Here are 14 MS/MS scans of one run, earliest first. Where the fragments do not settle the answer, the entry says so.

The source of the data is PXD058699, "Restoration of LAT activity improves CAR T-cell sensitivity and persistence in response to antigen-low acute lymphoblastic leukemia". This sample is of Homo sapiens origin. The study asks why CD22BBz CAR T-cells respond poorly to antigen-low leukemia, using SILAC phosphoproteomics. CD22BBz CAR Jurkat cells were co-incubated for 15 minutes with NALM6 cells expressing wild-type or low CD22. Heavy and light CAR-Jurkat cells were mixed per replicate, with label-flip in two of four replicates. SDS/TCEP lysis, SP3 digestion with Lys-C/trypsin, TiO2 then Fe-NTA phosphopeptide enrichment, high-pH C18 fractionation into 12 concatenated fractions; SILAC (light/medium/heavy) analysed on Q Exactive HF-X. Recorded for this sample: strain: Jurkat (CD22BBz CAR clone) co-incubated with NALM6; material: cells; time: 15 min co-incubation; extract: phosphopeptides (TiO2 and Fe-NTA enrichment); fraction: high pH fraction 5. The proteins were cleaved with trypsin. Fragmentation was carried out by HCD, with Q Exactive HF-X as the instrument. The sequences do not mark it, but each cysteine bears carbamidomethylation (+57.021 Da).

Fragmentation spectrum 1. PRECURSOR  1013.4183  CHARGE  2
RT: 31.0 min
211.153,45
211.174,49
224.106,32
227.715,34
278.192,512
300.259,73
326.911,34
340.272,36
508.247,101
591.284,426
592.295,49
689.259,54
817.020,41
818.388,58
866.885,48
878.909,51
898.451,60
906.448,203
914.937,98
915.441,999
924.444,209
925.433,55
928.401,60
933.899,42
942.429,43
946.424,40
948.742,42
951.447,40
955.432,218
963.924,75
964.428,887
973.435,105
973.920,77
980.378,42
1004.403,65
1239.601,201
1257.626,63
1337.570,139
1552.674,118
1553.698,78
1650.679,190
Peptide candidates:
1) TER[Label:13C(6)]DT[Phospho]PGHGSGWAET[Phospho]PR[Label:13C(6)] (0.80)
2) anything else (0.20)
Identified fragments: 278.192 = y2, 1337.570 = y12, 508.247 = b4, 689.259 = b5, 1239.601 = y12-H3PO4, 591.284 = b5-H3PO4, 1650.679 = b15-H3PO4, 964.428 = precursor-H3PO4++, 1004.403 = precursor-H2O++

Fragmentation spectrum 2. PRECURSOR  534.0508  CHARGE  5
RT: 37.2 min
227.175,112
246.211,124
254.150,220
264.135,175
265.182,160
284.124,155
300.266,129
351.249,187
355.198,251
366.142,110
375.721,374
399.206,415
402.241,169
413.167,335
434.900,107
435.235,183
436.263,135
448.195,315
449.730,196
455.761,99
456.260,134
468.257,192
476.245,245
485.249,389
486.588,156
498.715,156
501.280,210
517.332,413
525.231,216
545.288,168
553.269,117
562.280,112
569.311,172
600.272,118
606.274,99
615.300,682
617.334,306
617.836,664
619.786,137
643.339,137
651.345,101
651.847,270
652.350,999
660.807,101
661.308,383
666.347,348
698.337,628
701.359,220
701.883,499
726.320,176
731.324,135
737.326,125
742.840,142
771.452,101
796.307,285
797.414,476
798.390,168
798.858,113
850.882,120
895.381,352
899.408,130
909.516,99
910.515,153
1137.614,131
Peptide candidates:
1) LLK[Label:2H(4)]PGEEPSEYT[Phospho]DEEDTK[Label:2H(4)]DHNK[Label:2H(4)] (0.60)
2) LLK[Label:2H(4)]PGEEPSEYTDEEDT[Phospho]K[Label:2H(4)]DHNK[Label:2H(4)] (0.10)
3) anything else (0.30)
Same sequence; the site is what is uncertain.
Identified fragments, taking the likeliest candidate: 265.182 = y2, 402.241 = y3, 375.721 = y6++, 562.280 = y9++, 619.786 = y10++, 227.175 = b2, 771.452 = b7, 553.269 = y9-H2O++, 661.308 = y11-H3PO4++, 742.840 = y12-H3PO4++, 850.882 = y14-H3PO4++, 899.408 = y15-H3PO4++

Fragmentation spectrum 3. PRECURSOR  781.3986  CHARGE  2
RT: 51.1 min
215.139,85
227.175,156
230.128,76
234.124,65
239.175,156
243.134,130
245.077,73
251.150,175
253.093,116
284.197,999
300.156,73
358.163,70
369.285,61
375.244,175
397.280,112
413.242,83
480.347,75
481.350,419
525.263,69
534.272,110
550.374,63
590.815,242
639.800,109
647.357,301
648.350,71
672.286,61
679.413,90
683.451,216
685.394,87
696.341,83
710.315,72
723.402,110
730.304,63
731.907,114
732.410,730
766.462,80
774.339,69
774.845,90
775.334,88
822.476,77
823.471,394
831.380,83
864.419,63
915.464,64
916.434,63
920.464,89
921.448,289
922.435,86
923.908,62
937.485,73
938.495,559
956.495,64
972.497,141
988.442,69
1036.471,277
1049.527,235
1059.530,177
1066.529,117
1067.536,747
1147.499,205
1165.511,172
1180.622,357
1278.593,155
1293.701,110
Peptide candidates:
1) GILLEDGSES[Phospho]PAK[Label:2H(4)]R[Label:13C(6)] (0.99)
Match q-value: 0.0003
Identified fragments: 481.350 = y4, 648.350 = y5, 864.419 = y7, 921.448 = y8, 1036.471 = y9, 1165.511 = y10, 1278.593 = y11, 639.800 = y11++, 696.341 = y12++, 284.197 = b3, 397.280 = b4, 550.374 = y5-H3PO4, 679.413 = y6-H3PO4, 823.471 = y8-H3PO4, 938.495 = y9-H3PO4, 1067.536 = y10-H3PO4, 1147.499 = y10-H2O, 534.272 = y10-H3PO4++, 1180.622 = y11-H3PO4, 590.815 = y11-H3PO4++, 1293.701 = y12-H3PO4, 647.357 = y12-H3PO4++, 369.285 = a4, 732.410 = precursor-H3PO4++, 215.139 = internal LE-CO, 227.175 = internal IL, 243.134 = internal LE, 245.077 = internal ED, 358.163 = internal LED

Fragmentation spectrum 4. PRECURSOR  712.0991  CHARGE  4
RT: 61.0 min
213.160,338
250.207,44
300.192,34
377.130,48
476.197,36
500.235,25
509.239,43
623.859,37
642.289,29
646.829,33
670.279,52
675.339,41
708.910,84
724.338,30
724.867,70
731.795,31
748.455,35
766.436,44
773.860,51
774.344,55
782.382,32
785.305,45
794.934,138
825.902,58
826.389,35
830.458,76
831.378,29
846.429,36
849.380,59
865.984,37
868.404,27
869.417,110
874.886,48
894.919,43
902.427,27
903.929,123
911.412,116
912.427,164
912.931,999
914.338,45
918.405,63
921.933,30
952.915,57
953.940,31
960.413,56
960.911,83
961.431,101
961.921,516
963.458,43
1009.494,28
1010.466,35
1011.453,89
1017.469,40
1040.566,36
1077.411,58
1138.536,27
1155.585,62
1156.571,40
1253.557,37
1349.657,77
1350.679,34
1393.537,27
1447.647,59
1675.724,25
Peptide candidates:
1) DGGGVR[Label:13C(6)]DEGPAAAGDGLGR[Label:13C(6)]PLGPTPSQS[Phospho]R[Label:13C(6)] (0.65)
2) DGGGVR[Label:13C(6)]DEGPAAAGDGLGR[Label:13C(6)]PLGPT[Phospho]PSQSR[Label:13C(6)] (0.15)
3) DGGGVR[Label:13C(6)]DEGPAAAGDGLGR[Label:13C(6)]PLGPTPS[Phospho]QSR[Label:13C(6)] (0.10)
Same sequence; the site is what is uncertain.
Identified fragments, taking the likeliest candidate: 476.197 = y3, 849.380 = b9, 1017.469 = b11, 509.239 = b11++, 1010.466 = y9-H2O, 1011.453 = y9-NH3, 623.859 = y12-H3PO4++, 708.910 = y14-H3PO4++, 766.436 = y15-H3PO4++, 794.934 = y16-H3PO4++, 830.458 = y17-H3PO4++, 865.984 = y18-H3PO4++, 774.344 = b8-H2O, 831.378 = b9-H2O, 500.235 = b11-H2O++

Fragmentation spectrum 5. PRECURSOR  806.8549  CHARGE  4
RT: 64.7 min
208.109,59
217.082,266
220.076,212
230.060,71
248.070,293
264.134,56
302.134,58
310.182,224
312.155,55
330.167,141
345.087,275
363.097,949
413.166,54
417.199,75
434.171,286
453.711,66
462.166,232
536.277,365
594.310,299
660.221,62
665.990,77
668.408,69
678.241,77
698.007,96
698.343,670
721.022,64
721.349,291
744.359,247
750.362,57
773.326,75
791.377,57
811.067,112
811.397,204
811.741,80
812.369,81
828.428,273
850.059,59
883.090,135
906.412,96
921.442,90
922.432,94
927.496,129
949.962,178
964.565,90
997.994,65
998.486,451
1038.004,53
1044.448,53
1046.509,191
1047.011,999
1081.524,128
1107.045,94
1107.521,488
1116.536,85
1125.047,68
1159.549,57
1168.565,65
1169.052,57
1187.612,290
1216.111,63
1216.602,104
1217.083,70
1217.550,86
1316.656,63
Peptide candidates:
1) CSDVSELSSS[Phospho]PPGPYHQEPYVCK[Label:2H(4)]PEER[Label:13C(6)] (0.95)
Identified fragments: 310.182 = y2, 536.277 = y4, 828.428 = y6, 927.496 = y7, 1187.612 = y9, 594.310 = y9++, 1316.656 = y10, 921.442 = y14++, 949.962 = y15++, 998.486 = y16++, 665.990 = y16+++, 1047.011 = y17++, 698.343 = y17+++, 1217.550 = y20++, 248.070 = b2, 363.097 = b3, 462.166 = b4, 678.241 = b6, 811.397 = y6-NH3, 1038.004 = y17-H2O++, 1081.524 = y18-H3PO4++, 1125.047 = y19-H3PO4++, 1168.565 = y20-H3PO4++, 230.060 = b2-H2O, 345.087 = b3-H2O, 220.076 = a2, 434.171 = a4, 217.082 = internal SE, 302.134 = internal SDV, 312.155 = internal SEL-H2O, 330.167 = internal SEL, 417.199 = internal SELS

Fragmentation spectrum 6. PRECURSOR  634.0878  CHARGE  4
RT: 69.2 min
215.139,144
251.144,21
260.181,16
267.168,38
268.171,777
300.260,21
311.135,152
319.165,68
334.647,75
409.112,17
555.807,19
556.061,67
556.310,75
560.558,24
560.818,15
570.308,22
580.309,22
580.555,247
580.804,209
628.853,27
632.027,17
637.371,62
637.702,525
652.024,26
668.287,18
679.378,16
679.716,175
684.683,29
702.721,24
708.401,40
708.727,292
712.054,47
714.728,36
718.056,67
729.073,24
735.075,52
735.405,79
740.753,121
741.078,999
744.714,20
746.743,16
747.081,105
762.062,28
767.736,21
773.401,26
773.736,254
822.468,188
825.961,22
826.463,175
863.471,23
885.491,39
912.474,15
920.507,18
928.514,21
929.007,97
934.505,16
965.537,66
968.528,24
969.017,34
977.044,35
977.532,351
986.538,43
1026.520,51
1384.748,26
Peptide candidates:
1) TLPSGS[Phospho]PR[Label:13C(6)]PGQLER[Label:13C(6)]PTSLALDSR[Label:13C(6)] (0.25)
2) TLPS[Phospho]GSPR[Label:13C(6)]PGQLER[Label:13C(6)]PTSLALDSR[Label:13C(6)] (0.10)
3) anything else (0.65)
Same sequence; the site is what is uncertain.
Identified fragments, taking the likeliest candidate: 268.171 = y2, 965.537 = y9, 628.853 = y11++, 826.463 = y15++, 637.702 = y17+++, 773.736 = y21+++, 580.555 = y21++++, 215.139 = b2, 251.144 = y2-NH3, 409.112 = internal PSGS[Phospho], 668.287 = internal PSGS[Phospho]PR[Label:13C(6)], 580.804 = y21++++ 13C

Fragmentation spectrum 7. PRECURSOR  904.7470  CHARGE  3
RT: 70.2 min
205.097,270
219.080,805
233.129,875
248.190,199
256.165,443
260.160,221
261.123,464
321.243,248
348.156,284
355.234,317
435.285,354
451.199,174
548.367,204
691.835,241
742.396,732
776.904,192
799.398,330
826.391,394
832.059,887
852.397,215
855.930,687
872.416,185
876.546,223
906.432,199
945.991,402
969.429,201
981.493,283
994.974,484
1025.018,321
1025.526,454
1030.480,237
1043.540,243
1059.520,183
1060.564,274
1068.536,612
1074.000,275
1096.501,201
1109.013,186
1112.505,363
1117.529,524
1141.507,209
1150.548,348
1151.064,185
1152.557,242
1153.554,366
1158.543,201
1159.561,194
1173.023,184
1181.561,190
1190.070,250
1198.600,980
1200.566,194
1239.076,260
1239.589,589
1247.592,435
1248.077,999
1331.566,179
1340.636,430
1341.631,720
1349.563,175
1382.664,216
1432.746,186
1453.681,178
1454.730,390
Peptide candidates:
1) M[Oxidation]APYSSAGPSHLDSHDS[Phospho]SQLLNGLK[Label:2H(4)] (0.80)
2) M[Oxidation]APYSSAGPSHLDS[Phospho]HDSSQLLNGLK[Label:2H(4)] (0.05)
3) anything else (0.15)
Same sequence; the site is what is uncertain.
Identified fragments, taking the likeliest candidate: 321.243 = y3, 435.285 = y4, 548.367 = y5, 876.546 = y8, 1043.540 = y9, 1382.664 = y12, 691.835 = y12++, 994.974 = y18++, 1030.480 = y19++, 1074.000 = y20++, 1117.529 = y21++, 1247.592 = y23++, 832.059 = y23+++, 219.080 = b2, 1025.526 = y9-H2O, 945.991 = y18-H3PO4++, 981.493 = y19-H3PO4++, 1025.018 = y20-H3PO4++, 1068.536 = y21-H3PO4++, 1109.013 = y21-NH3++, 1190.070 = y22-H2O++, 1198.600 = y23-H3PO4++, 1239.076 = y23-NH3++, 348.156 = internal PYS, 355.234 = internal QLL, 1239.589 = y23-NH3++ 13C

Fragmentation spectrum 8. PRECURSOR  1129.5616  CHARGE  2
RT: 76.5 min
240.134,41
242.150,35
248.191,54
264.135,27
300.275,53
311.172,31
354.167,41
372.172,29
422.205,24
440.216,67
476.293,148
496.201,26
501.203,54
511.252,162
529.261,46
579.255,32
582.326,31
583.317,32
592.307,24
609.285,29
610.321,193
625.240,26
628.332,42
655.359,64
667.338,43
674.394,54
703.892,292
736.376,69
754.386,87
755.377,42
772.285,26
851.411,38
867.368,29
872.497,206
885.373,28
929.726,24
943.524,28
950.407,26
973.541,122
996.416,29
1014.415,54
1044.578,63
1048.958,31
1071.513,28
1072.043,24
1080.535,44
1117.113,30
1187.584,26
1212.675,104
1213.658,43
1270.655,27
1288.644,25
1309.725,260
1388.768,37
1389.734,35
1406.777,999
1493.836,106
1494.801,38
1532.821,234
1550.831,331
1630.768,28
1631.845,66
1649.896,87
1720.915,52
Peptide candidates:
1) GS[Phospho]LAEAVGSPPPAATPTPTPPTR[Label:13C(6)] (0.90)
2) GSLAEAVGS[Phospho]PPPAATPTPTPPTR[Label:13C(6)] (0.10)
Same sequence; the site is what is uncertain.
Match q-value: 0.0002
Identified fragments, taking the likeliest candidate: 476.293 = y4, 674.394 = y6, 872.497 = y8, 973.541 = y9, 1044.578 = y10, 1212.675 = y12, 1309.725 = y13, 655.359 = y13++, 1406.777 = y14, 703.892 = y14++, 1550.831 = y16, 1649.896 = y17, 1388.768 = y14-H2O, 1532.821 = y16-H2O, 240.134 = b3-H3PO4, 311.172 = b4-H3PO4, 440.216 = b5-H3PO4, 511.252 = b6-H3PO4, 610.321 = b7-H3PO4, 667.338 = b8-H3PO4, 1288.644 = b15-H3PO4

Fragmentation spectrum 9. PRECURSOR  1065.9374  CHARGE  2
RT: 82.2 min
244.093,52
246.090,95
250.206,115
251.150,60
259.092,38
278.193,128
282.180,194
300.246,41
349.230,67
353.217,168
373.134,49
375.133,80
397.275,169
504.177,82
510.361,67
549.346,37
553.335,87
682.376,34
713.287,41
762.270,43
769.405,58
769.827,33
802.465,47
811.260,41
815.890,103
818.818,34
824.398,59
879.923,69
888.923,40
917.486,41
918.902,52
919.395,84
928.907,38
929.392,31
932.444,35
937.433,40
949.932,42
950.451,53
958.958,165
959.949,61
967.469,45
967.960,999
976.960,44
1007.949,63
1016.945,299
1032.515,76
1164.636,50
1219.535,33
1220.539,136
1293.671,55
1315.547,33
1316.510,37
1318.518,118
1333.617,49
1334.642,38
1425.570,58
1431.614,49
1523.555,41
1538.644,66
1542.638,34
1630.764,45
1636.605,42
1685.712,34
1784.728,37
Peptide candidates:
1) ASES[Phospho]S[Phospho]SEEK[Label:2H(4)]DDYEIFVK[Label:2H(4)] (0.25)
2) AS[Phospho]ESSS[Phospho]EEK[Label:2H(4)]DDYEIFVK[Label:2H(4)] (0.20)
3) AS[Phospho]ESS[Phospho]SEEK[Label:2H(4)]DDYEIFVK[Label:2H(4)] (0.20)
4) AS[Phospho]ES[Phospho]SSEEK[Label:2H(4)]DDYEIFVK[Label:2H(4)] (0.15)
5) anything else (0.20)
Same sequence; the site is what is uncertain.
Identified fragments, taking the likeliest candidate: 250.206 = y2, 397.275 = y3, 510.361 = y4, 802.465 = y6, 917.486 = y7, 1032.515 = y8, 1164.636 = y9, 1293.671 = y10, 811.260 = b13++, 1523.555 = b13-H3PO4, 762.270 = b13-H3PO4++, 1636.605 = b14-H3PO4, 818.818 = b14-H3PO4++, 1016.945 = precursor-H3PO4++

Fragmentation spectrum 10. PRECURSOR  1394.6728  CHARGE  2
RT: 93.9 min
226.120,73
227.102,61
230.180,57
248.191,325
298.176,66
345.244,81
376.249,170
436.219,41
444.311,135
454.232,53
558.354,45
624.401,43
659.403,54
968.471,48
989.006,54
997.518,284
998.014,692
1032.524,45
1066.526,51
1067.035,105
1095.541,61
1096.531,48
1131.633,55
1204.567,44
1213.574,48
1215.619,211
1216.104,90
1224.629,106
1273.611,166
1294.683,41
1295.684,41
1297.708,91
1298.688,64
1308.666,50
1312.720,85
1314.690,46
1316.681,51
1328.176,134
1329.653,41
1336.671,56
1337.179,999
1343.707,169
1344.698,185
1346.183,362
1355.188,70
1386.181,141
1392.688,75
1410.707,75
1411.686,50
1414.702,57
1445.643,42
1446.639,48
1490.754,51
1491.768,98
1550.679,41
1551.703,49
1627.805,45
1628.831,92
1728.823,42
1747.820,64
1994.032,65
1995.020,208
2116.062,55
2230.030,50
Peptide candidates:
1) GSVPLSSS[Phospho]PPATHFPDETEITNPVPK[Label:2H(4)] (0.50)
2) GS[Phospho]VPLSSSPPATHFPDETEITNPVPK[Label:2H(4)] (0.15)
3) GSVPLS[Phospho]SSPPATHFPDETEITNPVPK[Label:2H(4)] (0.15)
4) GSVPLSS[Phospho]SPPATHFPDETEITNPVPK[Label:2H(4)] (0.10)
Same sequence; the site is what is uncertain.
Identified fragments, taking the likeliest candidate: 248.191 = y2, 444.311 = y4, 558.354 = y5, 659.403 = y6, 1131.633 = y10, 1343.707 = y12, 1490.754 = y13, 1627.805 = y14, 1994.032 = y18, 997.518 = y18++, 1445.643 = b14, 230.180 = y2-H2O, 989.006 = y18-NH3++, 2230.030 = y20-H2O, 226.120 = b3-H2O, 1386.181 = precursor-NH3++, 298.176 = internal PLS, 1446.639 = b14 13C

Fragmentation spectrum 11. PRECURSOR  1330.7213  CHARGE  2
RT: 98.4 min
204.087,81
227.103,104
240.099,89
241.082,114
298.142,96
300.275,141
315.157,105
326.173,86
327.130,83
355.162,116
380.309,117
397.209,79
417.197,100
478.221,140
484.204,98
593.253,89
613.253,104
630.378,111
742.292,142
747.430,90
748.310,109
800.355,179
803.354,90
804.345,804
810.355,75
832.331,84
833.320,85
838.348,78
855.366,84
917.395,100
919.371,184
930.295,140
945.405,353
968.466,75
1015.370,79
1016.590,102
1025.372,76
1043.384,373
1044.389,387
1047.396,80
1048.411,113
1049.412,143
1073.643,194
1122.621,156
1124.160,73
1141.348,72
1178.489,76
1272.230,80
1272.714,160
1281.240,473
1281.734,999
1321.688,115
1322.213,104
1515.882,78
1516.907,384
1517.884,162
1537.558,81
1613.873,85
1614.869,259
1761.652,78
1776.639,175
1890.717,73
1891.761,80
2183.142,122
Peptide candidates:
1) DSITPDIATK[Label:2H(4)]PGQPLFLDSIS[Phospho]PK[Label:2H(4)]K[Label:2H(4)] (0.65)
2) DSITPDIATK[Label:2H(4)]PGQPLFLDS[Phospho]ISPK[Label:2H(4)]K[Label:2H(4)] (0.25)
3) anything else (0.10)
Same sequence; the site is what is uncertain.
Identified fragments, taking the likeliest candidate: 380.309 = y3, 747.430 = y6, 1122.621 = y9, 1614.869 = y14, 1016.590 = y18++, 417.197 = b4, 1516.907 = y14-H3PO4, 1073.643 = y20-H3PO4++, 1124.160 = y21-H3PO4++, 298.142 = b3-H2O, 2183.142 = b21-H3PO4, 1281.734 = precursor-H3PO4++, 1322.213 = precursor-NH3++, 326.173 = internal PDI, 397.209 = internal PDIA, 630.378 = internal PDIATK[Label:2H(4)]

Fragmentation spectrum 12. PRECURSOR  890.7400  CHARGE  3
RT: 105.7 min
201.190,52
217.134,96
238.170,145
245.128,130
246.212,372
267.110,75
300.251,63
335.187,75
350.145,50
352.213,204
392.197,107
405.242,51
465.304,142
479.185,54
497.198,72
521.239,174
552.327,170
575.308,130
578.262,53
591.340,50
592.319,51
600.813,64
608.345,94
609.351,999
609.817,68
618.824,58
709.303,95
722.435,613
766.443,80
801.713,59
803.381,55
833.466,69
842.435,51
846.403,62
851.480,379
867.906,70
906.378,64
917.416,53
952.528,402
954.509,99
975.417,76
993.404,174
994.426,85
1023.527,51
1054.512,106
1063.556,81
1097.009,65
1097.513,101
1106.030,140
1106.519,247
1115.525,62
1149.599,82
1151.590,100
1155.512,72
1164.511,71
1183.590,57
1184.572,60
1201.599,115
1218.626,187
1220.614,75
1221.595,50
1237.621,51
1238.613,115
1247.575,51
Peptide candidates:
1) LK[Label:2H(4)]PFFEGMS[Phospho]QSSS[Phospho]QTEIGSLNSK[Label:2H(4)] (0.65)
2) LK[Label:2H(4)]PFFEGMSQS[Phospho]SS[Phospho]QTEIGSLNSK[Label:2H(4)] (0.20)
3) LK[Label:2H(4)]PFFEGMS[Phospho]QSS[Phospho]SQTEIGSLNSK[Label:2H(4)] (0.05)
Same sequence; the site is what is uncertain.
Identified fragments, taking the likeliest candidate: 238.170 = y2, 352.213 = y3, 465.304 = y4, 552.327 = y5, 609.351 = y6, 722.435 = y7, 851.480 = y8, 952.528 = y9, 1247.575 = y11, 246.212 = b2, 766.443 = b6, 954.509 = b8, 335.187 = y3-NH3, 591.340 = y6-H2O, 592.319 = y6-NH3, 833.466 = y8-H2O, 1063.556 = y10-NH3, 1149.599 = y11-H3PO4, 575.308 = y11-H3PO4++, 618.824 = y12-H3PO4++, 1023.527 = b9-H3PO4, 1151.590 = b10-H3PO4, 1238.613 = b11-H3PO4, 217.134 = internal PF-CO, 245.128 = internal PF, 392.197 = internal PFF, 521.239 = internal PFFE, 578.262 = internal PFFEG, 709.303 = internal PFFEGM

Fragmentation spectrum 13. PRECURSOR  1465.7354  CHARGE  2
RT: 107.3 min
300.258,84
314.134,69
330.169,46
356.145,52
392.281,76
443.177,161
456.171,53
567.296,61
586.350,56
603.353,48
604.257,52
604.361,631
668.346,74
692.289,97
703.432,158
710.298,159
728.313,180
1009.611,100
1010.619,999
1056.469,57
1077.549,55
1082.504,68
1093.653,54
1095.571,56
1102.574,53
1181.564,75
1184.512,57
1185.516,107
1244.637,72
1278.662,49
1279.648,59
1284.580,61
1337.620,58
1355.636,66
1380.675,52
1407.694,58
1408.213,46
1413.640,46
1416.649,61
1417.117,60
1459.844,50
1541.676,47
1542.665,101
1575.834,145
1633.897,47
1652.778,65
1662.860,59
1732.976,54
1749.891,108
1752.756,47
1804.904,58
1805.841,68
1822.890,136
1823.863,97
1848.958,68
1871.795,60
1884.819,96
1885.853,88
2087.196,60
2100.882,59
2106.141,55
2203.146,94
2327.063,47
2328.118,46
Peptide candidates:
1) SPEEPSTPGTVVSSPSIST[Phospho]PPIVPDIQK[Label:2H(4)] (0.85)
2) SPEEPSTPGTVVSSPSIS[Phospho]TPPIVPDIQK[Label:2H(4)] (0.15)
Same sequence; the site is what is uncertain.
Identified fragments, taking the likeliest candidate: 392.281 = y3, 604.361 = y5, 703.432 = y6, 1010.619 = y9, 1278.662 = y11, 1575.834 = y14, 1662.860 = y15, 1749.891 = y16, 1848.958 = y17, 2106.141 = y20, 2203.146 = y21, 1244.637 = y24++, 314.134 = b3, 443.177 = b4, 728.313 = b7, 1082.504 = b11, 1181.564 = b12, 1355.636 = b14, 1652.778 = b17, 2327.063 = b23, 586.350 = y5-H2O, 1093.653 = y10-H3PO4, 710.298 = b7-H2O, 1337.620 = b14-H2O, 1822.890 = b19-H3PO4, 356.145 = internal PEE

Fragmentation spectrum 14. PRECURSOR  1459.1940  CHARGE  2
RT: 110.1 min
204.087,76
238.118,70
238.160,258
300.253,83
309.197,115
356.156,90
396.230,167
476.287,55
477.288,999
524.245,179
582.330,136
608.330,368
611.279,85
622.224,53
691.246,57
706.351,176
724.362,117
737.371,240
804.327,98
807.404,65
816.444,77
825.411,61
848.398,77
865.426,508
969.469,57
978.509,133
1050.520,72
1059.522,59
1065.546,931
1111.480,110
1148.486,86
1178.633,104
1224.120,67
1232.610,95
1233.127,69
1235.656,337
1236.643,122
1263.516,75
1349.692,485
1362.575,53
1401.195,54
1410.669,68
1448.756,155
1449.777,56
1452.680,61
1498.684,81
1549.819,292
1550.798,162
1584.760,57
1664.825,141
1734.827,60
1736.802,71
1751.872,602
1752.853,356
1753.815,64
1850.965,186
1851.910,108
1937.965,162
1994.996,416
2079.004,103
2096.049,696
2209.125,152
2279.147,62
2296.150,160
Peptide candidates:
1) ATNS[Phospho]PASITGSVSDTVNGISIQEMPAAGR[Label:13C(6)] (0.90)
2) AT[Phospho]NSPASITGSVSDTVNGISIQEMPAAGR[Label:13C(6)] (0.10)
Same sequence; the site is what is uncertain.
Identified fragments, taking the likeliest candidate: 238.160 = y2, 309.197 = y3, 477.288 = y5, 608.330 = y6, 737.371 = y7, 865.426 = y8, 978.509 = y9, 1065.546 = y10, 1178.633 = y11, 1235.656 = y12, 1349.692 = y13, 1448.756 = y14, 1549.819 = y15, 1664.825 = y16, 1751.872 = y17, 1850.965 = y18, 1937.965 = y19, 1994.996 = y20, 2096.049 = y21, 2209.125 = y22, 2296.150 = y23, 1232.610 = y25++, 622.224 = b6, 848.398 = y8-NH3, 1734.827 = y17-NH3, 2079.004 = y21-NH3, 2279.147 = y23-NH3, 1224.120 = y25-NH3++, 356.156 = b4-H3PO4, 524.245 = b6-H3PO4, 611.279 = b7-H3PO4, 691.246 = b7-H2O, 724.362 = b8-H3PO4, 804.327 = b8-H2O, 825.411 = b9-H3PO4, 1148.486 = b12-H2O, 1584.760 = b17-H3PO4